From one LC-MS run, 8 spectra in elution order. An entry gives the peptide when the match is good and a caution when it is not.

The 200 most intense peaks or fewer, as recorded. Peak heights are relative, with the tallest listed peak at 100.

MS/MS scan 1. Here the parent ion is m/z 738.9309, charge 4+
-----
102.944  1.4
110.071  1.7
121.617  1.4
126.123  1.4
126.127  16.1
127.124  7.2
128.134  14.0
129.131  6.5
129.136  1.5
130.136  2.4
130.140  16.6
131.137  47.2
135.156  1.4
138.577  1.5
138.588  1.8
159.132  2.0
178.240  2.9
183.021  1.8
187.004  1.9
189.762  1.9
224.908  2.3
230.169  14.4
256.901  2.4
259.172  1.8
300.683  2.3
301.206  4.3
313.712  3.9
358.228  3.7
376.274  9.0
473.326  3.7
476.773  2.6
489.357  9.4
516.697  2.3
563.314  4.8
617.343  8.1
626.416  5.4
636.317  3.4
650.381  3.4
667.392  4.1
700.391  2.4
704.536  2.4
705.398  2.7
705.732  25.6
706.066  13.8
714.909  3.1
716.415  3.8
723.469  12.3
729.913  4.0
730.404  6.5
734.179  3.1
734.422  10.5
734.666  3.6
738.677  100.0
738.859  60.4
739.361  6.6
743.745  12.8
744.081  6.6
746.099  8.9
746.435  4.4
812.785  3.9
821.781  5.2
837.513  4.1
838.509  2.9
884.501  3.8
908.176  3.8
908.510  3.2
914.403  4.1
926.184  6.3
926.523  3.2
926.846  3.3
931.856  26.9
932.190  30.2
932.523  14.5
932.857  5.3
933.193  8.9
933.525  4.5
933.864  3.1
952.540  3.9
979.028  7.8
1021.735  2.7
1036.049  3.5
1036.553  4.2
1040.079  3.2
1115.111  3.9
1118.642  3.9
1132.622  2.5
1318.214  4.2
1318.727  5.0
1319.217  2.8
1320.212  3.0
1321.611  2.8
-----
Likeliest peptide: (+229.16)-ATQSVPK(+229.16)EEVK(+229.16)DDNPHLK(+229.16) picked at isotope +1
Match probability: 0.99
Ion assignments:
immonium H 110.071
reporter ion 126.123
reporter ion 126.127
reporter ion 127.124
reporter ion 128.134
reporter ion 129.131
reporter ion 129.136
reporter ion 130.136
reporter ion 130.140
reporter ion 131.137
intact tag 230.169
b1 301.206
y3²⁺ 313.712
y1 376.274
y6²⁺ 476.773
y2 489.357
b4 617.343
y3 626.416
b8²⁺ 650.381
b12³⁺ 667.392
b13³⁺ 705.732
b13³⁺ 13C 706.066
b9²⁺ 714.909
b5 716.415
y4 723.469
precursor-H2O⁴⁺ 734.179
precursor-NH3⁴⁺ 734.422
precursor-NH3⁴⁺ 13C 734.666
precursor⁴⁺ 738.677
b14³⁺ 743.745
b14³⁺ 13C 744.081
y13³⁺ 746.099
y13³⁺ 13C 746.435
b16³⁺ 821.781
y5 837.513
y17³⁺ 884.501
y6 952.540
b14²⁺ 1115.111
y13²⁺ 1118.642

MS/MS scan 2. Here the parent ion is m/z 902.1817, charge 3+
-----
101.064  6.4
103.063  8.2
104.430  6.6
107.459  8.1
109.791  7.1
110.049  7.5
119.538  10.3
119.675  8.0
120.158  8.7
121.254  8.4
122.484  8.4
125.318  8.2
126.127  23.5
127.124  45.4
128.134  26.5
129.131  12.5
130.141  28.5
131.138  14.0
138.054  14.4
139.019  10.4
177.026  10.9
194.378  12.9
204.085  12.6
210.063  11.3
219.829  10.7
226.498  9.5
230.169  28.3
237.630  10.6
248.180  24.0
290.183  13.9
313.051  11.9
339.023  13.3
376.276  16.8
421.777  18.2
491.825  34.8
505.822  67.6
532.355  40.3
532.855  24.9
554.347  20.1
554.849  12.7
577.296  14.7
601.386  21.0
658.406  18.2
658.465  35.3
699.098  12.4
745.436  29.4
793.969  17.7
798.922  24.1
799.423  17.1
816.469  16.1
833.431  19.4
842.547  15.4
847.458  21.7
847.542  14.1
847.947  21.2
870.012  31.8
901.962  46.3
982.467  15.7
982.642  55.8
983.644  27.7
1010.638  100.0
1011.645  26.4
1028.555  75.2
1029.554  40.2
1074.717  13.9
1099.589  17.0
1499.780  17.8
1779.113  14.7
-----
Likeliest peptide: (+229.16)-AK(+229.16)PSPAPPPTTTAPDASGPQK(+229.16) picked at isotope +1
Match probability: 0.99
Ion assignments:
reporter ion 126.127
reporter ion 127.124
reporter ion 128.134
reporter ion 129.131
reporter ion 130.141
reporter ion 131.138
intact tag 230.169
y1 376.276
b4²⁺ 421.777
b6²⁺ 505.822
b7²⁺ 554.347
b7²⁺ 13C 554.849
y3 601.386
y4 658.406
b2 658.465
y5 745.436
b12-H2O²⁺ 793.969
y14²⁺ 798.922
y14²⁺ 13C 799.423
y6 816.469
b4 842.547
a6 982.642
a6 13C 983.644
b6 1010.638
b6 13C 1011.645
y8 1028.555
y8 13C 1029.554
y9 1099.589
y13 1499.780

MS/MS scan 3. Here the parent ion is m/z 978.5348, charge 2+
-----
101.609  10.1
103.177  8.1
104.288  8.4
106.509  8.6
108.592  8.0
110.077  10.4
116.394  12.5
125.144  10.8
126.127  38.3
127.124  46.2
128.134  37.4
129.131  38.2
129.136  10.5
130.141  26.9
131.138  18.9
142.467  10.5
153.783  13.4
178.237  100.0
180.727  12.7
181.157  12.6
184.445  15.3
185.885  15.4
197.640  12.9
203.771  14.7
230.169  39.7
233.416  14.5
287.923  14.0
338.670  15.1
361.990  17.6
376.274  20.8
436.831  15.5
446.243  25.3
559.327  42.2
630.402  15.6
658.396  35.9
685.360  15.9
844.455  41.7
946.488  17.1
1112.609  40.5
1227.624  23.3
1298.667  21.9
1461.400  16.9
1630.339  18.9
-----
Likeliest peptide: (+229.16)-SELVAN(+0.98)NVTLPVGEQR
Match probability: 0.90
Ion assignments:
reporter ion 126.127
reporter ion 127.124
reporter ion 128.134
reporter ion 129.131
reporter ion 129.136
reporter ion 130.141
reporter ion 131.138
intact tag 230.169
b2 446.243
b3 559.327
a4 630.402
b4 658.396
y6 685.360
b6 844.455
y10 1112.609
y11 1227.624
y12 1298.667

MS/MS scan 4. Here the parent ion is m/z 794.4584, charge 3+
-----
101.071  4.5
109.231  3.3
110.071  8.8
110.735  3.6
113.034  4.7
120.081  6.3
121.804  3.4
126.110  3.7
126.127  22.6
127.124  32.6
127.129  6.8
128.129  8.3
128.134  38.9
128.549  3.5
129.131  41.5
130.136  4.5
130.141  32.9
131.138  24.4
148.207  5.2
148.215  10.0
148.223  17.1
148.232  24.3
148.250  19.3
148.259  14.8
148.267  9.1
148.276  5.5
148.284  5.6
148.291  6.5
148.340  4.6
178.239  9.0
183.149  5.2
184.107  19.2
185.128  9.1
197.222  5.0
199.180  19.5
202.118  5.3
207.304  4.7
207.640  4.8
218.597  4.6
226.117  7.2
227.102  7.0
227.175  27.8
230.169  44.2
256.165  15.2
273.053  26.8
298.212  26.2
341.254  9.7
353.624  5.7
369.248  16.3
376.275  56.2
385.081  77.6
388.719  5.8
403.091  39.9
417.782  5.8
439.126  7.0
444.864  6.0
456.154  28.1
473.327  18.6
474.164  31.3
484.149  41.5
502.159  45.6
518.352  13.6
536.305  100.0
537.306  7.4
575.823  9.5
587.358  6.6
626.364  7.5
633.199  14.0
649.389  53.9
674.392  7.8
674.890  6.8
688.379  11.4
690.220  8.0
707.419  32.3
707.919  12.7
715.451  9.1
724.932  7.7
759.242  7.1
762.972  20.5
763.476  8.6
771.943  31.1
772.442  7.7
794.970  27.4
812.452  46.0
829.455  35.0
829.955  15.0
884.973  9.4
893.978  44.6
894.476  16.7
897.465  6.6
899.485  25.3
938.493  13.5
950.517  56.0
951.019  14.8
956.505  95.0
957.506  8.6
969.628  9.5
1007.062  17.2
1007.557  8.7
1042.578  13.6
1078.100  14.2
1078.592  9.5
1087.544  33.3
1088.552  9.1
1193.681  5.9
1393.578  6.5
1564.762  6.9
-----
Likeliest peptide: LLAALLEDEGSSGRPLLQAAK(+229.16)
Match probability: 0.99
Ion assignments:
immonium Q 101.071
reporter ion 126.127
reporter ion 127.124
reporter ion 127.129
reporter ion 128.129
reporter ion 128.134
reporter ion 129.131
reporter ion 130.136
reporter ion 130.141
reporter ion 131.138
a2 199.180
b2 227.175
intact tag 230.169
internal-LAA 256.165
b3 298.212
a4 341.254
b4 369.248
y1 376.275
y3 518.352
y12²⁺ 707.419
y12²⁺ 13C 707.919
y13²⁺ 771.943
y13²⁺ 13C 772.442
y14²⁺ 829.455
y14²⁺ 13C 829.955
y15-H2O²⁺ 884.973
y15²⁺ 893.978
y15²⁺ 13C 894.476
y16²⁺ 950.517
y16²⁺ 13C 951.019
y7 969.628
y17²⁺ 1007.062
y17²⁺ 13C 1007.557
y18²⁺ 1042.578
y19²⁺ 1078.100

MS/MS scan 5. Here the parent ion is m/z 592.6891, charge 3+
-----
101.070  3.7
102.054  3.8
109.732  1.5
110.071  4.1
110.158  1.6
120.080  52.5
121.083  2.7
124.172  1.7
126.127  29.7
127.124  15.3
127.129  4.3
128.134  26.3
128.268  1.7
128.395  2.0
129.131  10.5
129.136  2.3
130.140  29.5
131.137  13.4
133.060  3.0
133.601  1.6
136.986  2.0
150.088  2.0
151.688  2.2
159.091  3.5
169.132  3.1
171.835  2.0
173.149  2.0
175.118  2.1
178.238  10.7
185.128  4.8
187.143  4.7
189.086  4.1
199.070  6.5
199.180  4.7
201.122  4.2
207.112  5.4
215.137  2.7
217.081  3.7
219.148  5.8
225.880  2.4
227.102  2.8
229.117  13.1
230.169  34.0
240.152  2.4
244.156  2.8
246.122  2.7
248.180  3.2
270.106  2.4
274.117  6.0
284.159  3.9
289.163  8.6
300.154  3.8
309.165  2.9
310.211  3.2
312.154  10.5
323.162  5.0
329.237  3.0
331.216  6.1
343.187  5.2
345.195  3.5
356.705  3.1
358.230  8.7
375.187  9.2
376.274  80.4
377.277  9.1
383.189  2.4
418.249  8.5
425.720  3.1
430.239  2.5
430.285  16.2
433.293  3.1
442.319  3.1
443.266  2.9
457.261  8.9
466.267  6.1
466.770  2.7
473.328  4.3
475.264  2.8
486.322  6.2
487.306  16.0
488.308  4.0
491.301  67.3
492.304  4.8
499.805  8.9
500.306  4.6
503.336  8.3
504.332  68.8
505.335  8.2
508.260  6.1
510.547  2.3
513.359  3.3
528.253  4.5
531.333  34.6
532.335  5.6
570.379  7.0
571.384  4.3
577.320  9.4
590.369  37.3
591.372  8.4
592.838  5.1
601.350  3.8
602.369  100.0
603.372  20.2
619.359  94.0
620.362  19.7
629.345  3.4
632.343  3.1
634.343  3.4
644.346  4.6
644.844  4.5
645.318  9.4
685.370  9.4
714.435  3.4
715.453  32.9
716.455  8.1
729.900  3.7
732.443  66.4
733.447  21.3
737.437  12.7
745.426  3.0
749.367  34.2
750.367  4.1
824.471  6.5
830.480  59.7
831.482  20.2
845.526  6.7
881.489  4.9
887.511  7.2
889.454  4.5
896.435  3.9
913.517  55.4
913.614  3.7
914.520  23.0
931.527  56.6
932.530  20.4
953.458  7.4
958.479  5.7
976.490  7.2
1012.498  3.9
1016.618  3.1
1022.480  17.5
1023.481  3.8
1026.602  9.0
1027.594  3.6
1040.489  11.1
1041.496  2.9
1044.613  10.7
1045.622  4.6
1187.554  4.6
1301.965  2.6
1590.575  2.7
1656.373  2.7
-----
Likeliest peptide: (+229.16)-TSIAIDTIIN(+0.98)QK(+229.16)
Match probability: 0.99
Ion assignments:
immonium Q 101.070
reporter ion 126.127
reporter ion 127.124
reporter ion 127.129
reporter ion 128.134
reporter ion 129.131
reporter ion 129.136
reporter ion 130.140
reporter ion 131.137
internal-IA 185.128
internal-TI-CO 187.143
internal-DT-CO 189.086
internal-DT-H2O 199.070
internal-SI 201.122
internal-TI 215.137
internal-DT 217.081
internal-ID 229.117
intact tag 230.169
y2-NH3²⁺ 244.156
internal-AID 300.154
b1 331.216
y1 376.274
y1 13C 377.277
b2 418.249
y2-H2O 486.322
y2-NH3 487.306
y2-NH3 13C 488.308
a3 503.336
y2 504.332
y2 13C 505.335
b3 531.333
b3 13C 532.335
y3-H2O 601.350
b4 602.369
b4 13C 603.372
y3 619.359
y3 13C 620.362
y4-H2O 714.435
b5 715.453
b5 13C 716.455
y4 732.443
y4 13C 733.447
b6 830.480
b6 13C 831.482
y5 845.526
b7-H2O 913.517
b7-H2O 13C 914.520
b7 931.527
b7 13C 932.530
a8 1016.618
b8-H2O 1026.602
b8 1044.613
b8 13C 1045.622

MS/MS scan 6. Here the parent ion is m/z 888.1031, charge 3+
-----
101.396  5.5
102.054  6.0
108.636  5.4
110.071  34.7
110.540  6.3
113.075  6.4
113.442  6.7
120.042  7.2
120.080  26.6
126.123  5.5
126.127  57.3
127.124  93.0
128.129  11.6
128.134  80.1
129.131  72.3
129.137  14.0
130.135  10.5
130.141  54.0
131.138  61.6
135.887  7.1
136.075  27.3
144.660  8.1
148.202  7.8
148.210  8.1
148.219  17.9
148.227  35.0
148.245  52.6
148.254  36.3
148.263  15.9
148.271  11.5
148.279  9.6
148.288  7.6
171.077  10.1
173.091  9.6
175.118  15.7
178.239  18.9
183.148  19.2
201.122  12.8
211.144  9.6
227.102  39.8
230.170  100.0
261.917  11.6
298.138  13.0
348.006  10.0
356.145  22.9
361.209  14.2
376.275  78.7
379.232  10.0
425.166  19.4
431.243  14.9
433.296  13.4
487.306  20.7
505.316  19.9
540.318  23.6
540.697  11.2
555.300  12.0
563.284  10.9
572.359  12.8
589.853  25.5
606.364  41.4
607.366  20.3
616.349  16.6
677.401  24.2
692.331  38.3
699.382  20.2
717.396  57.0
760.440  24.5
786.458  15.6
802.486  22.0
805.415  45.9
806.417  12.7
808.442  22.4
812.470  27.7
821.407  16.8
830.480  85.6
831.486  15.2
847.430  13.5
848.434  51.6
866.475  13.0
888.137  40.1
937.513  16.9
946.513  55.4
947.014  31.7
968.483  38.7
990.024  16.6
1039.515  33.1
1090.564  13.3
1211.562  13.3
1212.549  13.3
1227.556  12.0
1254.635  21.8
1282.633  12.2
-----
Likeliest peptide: (+229.16)-MMAEIYAN(+0.98)GPISC(+57.02)GIM(+15.99)ATEK(+229.16)
Match probability: 0.90
Ion assignments:
immonium E 102.054
reporter ion 126.123
reporter ion 126.127
reporter ion 127.124
reporter ion 128.129
reporter ion 128.134
reporter ion 129.131
reporter ion 129.137
reporter ion 130.135
reporter ion 130.141
reporter ion 131.138
immonium Y 136.075
intact tag 230.170
b1 361.209
y1 376.275
y2-H2O 487.306
y2 505.316
b3 563.284
y3 606.364
y3 13C 607.366
y4 677.401
b4 692.331
y5-CH4SO 760.440
b5 805.415
b5 13C 806.417
y6 937.513
b6 968.483
b7 1039.515
b9 1211.562

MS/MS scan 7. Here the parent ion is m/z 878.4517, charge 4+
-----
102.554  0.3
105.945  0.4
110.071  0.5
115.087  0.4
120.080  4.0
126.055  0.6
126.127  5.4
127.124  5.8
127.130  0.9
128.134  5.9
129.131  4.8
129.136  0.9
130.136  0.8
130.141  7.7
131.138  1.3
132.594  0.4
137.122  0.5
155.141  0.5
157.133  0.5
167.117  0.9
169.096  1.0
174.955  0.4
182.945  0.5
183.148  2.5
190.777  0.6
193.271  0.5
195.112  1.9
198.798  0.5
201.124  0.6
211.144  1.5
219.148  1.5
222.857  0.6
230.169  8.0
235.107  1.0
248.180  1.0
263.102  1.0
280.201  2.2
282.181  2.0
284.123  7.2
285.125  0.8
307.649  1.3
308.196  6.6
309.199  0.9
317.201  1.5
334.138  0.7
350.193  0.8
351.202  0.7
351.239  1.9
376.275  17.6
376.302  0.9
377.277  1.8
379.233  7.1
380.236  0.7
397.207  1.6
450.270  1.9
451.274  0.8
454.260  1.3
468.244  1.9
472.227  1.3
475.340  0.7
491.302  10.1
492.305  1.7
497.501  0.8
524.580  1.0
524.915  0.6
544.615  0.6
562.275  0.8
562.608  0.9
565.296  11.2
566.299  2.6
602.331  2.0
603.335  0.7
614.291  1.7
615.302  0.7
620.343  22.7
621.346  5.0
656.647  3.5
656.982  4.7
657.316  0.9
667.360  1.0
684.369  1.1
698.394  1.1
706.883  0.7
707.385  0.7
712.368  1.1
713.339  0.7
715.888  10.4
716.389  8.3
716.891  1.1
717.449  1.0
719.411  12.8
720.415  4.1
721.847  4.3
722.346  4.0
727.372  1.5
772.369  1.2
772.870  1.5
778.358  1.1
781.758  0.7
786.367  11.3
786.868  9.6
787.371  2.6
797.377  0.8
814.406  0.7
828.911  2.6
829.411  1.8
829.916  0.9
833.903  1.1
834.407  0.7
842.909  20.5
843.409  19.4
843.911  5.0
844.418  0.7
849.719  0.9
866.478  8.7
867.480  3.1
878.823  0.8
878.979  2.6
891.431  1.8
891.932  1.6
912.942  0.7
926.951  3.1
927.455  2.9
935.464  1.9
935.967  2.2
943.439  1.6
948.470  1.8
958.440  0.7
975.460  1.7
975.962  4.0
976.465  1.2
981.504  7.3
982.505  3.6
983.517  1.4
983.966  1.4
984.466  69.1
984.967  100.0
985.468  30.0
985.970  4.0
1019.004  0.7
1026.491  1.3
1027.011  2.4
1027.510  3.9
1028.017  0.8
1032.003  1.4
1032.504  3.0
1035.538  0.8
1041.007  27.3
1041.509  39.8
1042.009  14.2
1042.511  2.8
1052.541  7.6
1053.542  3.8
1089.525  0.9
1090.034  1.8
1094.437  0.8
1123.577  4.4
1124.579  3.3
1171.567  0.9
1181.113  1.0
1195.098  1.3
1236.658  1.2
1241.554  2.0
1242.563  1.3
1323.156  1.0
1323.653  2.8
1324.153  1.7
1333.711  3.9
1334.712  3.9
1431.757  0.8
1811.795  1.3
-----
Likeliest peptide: (+229.16)-SHC(+57.02)ISEVERDELPADLPPLAADFVEDK(+229.16)
Match probability: 0.75
Competing matches: something unlisted (confidence 0.25)
Ion assignments:
immonium H 110.071
immonium F 120.080
reporter ion 126.127
reporter ion 127.124
reporter ion 127.130
reporter ion 128.134
reporter ion 129.131
reporter ion 129.136
reporter ion 130.136
reporter ion 130.141
reporter ion 131.138
internal-PP-CO 167.117
internal-PA 169.096
internal-LP-CO 183.148
internal-PP 195.112
internal-IS 201.124
internal-LP 211.144
intact tag 230.169
internal-DF-CO 235.107
internal-DF 263.102
internal-LPA 282.181
internal-PAD 284.123
internal-PAD 13C 285.125
b3²⁺ 307.649
internal-LPP 308.196
internal-LPP 13C 309.199
b1 317.201
internal-ADF 334.138
y4-H2O²⁺ 351.202
y1 376.275
y1 13C 377.277
internal-PPLA 379.233
internal-PPLA 13C 380.236
internal-LPAD 397.207
internal-PPLAA 450.270
internal-PPLAA 13C 451.274
b2 454.260
internal-PLAAD 468.244
b6²⁺ 472.227
y2 491.302
y2 13C 492.305
b11³⁺ 524.580
b11³⁺ 13C 524.915
b12³⁺ 562.275
b12³⁺ 13C 562.608
internal-PPLAAD 565.296
internal-PPLAAD 13C 566.299
y3-H2O 602.331
y3-H2O 13C 603.335
b3 614.291
y3 620.343
y3 13C 621.346
b15³⁺ 656.647
b15³⁺ 13C 656.982
b15³⁺ 13C2 657.316
y10²⁺ 667.360
y11-H2O²⁺ 706.883
y11-H2O²⁺ 13C 707.385
b10-NH3²⁺ 713.339
y11²⁺ 715.888
y11²⁺ 13C 716.389
y11²⁺ 13C2 716.891
y4 719.411
y4 13C 720.415
b10²⁺ 721.847
b10²⁺ 13C 722.346
b4 727.372
b11²⁺ 786.367
b11²⁺ 13C 786.868
b11²⁺ 13C2 787.371
b5 814.406
b12-H2O²⁺ 833.903
b12-H2O²⁺ 13C 834.407
b12²⁺ 842.909
b12²⁺ 13C 843.409
b12²⁺ 13C2 843.911
b12²⁺ 13C3 844.418
y5 866.478
y5 13C 867.480
b13²⁺ 891.431
b13²⁺ 13C 891.932
b14²⁺ 926.951
b14²⁺ 13C 927.455
b6 943.439
b15-H2O²⁺ 975.460
b15-NH3²⁺ 975.962
b15-NH3²⁺ 13C 976.465
y6 981.504
y6 13C 982.505
y6 13C2 983.517
b15²⁺ 984.466
b15²⁺ 13C 984.967
b15²⁺ 13C2 985.468
b15²⁺ 13C3 985.970
b16-H2O²⁺ 1032.003
b16-NH3²⁺ 1032.504
b16²⁺ 1041.007
b16²⁺ 13C 1041.509
b16²⁺ 13C2 1042.009
b16²⁺ 13C3 1042.511
y7 1052.541
y7 13C 1053.542
b17²⁺ 1089.525
b17²⁺ 13C 1090.034
y8 1123.577
y8 13C 1124.579
b8 1171.567
y9 1236.658
b22²⁺ 1323.156
b22²⁺ 13C 1323.653
b22²⁺ 13C2 1324.153
y10 1333.711
y10 13C 1334.712

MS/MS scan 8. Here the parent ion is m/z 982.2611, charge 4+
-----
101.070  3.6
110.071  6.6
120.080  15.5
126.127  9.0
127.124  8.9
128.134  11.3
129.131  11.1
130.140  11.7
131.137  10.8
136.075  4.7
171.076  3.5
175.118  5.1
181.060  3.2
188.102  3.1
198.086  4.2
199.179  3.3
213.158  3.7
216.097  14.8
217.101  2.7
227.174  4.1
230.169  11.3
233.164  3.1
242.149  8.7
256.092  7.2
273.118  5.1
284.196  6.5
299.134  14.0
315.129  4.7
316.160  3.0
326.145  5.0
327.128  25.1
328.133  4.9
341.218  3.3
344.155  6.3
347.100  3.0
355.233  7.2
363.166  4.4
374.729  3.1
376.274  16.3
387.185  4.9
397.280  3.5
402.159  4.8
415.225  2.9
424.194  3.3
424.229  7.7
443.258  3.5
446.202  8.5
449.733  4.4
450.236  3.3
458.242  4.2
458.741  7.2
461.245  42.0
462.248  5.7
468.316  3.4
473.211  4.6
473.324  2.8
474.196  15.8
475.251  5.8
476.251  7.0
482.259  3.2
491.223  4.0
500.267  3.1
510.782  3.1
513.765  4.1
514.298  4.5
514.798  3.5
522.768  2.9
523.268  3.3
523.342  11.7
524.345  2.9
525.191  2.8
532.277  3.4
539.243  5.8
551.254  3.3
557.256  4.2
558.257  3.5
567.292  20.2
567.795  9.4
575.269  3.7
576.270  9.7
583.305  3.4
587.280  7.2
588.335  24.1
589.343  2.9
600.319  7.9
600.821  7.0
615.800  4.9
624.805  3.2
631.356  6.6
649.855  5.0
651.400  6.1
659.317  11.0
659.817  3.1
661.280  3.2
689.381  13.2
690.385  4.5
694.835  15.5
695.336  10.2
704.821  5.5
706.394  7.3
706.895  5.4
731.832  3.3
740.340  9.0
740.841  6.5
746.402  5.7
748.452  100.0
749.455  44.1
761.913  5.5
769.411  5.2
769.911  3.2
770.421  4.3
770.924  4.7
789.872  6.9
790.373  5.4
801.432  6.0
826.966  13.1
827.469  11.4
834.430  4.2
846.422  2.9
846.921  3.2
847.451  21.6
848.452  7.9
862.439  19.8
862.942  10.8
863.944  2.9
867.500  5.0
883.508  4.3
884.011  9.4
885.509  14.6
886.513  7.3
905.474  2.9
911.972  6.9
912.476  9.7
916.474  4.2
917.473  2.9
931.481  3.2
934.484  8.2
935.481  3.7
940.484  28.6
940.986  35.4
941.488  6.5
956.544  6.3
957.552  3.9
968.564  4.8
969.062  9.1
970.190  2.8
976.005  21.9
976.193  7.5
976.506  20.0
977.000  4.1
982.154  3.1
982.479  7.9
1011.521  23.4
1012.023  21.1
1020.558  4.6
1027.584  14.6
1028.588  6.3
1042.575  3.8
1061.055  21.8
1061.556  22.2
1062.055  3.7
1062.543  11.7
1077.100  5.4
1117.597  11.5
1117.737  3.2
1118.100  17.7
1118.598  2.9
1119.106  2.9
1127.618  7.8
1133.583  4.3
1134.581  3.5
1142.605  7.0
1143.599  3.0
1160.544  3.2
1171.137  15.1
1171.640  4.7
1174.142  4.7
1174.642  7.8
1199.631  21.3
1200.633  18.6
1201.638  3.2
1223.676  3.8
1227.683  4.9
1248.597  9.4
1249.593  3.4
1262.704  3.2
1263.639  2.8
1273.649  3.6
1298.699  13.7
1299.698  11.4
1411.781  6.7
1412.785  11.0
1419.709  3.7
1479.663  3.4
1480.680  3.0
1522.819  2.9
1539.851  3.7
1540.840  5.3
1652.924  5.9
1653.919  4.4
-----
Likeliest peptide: (+229.16)-NMITGTSQADC(+57.02)AVLIVAAGVGEFEAGISK(+229.16)N(+0.98)GQTR picked at isotope +1
Match probability: 0.90
Ion assignments:
immonium Q 101.070
immonium F 120.080
reporter ion 126.127
reporter ion 127.124
reporter ion 128.134
reporter ion 129.131
reporter ion 130.140
reporter ion 131.137
y1 175.118
intact tag 230.169
internal-VAA 242.149
internal-AVL 284.196
internal-QAD 315.129
internal-ADC(+57.02) 347.100
internal-IVAA 355.233
internal-AVLI 397.280
internal-SQAD 402.159
y4 461.245
y4 13C 462.248
b2 475.251
y7²⁺ 510.782
y5 576.270
b3 588.335
b3 13C 589.343
y10²⁺ 631.356
b4 689.381
b4 13C 690.385
b5 746.402
y12²⁺ 769.411
y12²⁺ 13C 769.911
b6 847.451
b6 13C 848.452
y14²⁺ 862.439
y14²⁺ 13C 862.942
y15²⁺ 911.972
y15²⁺ 13C 912.476
b7-H2O 916.474
b7-H2O 13C 917.473
y25³⁺ 931.481
b7 934.484
b7 13C 935.481
y16²⁺ 940.484
y16²⁺ 13C 940.986
y16²⁺ 13C2 941.488
y17²⁺ 976.005
y17²⁺ 13C 976.506
y17²⁺ 13C2 977.000
y18²⁺ 1011.521
y18²⁺ 13C 1012.023
y7 1020.558
y19²⁺ 1061.055
y19²⁺ 13C 1061.556
y19²⁺ 13C2 1062.055
b8 1062.543
y20²⁺ 1117.597
y20²⁺ 13C 1118.100
y20²⁺ 13C2 1118.598
y20²⁺ 13C3 1119.106
b9 1133.583
b9 13C 1134.581
y21²⁺ 1174.142
y21²⁺ 13C 1174.642
y22²⁺ 1223.676
b10 1248.597
b10 13C 1249.593
b12 1479.663

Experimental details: Source organism: Felis catus. The study profiles metabolic reprogramming in the kidneys of domestic cats with spontaneous chronic kidney disease, comparing healthy controls, early-stage (IRIS 1/2) and late-stage (IRIS 3/4) CKD. Renal cortex and medulla proteomes were measured with TMT 6-plex multiplexing, with pooled reference channels in every set, alongside serum metabolomics and tissue RNA-seq. Experimental condition: material: kidney cortex. Proteins were proteolysed with trypsin. Instrument of acquisition: Orbitrap Fusion Lumos.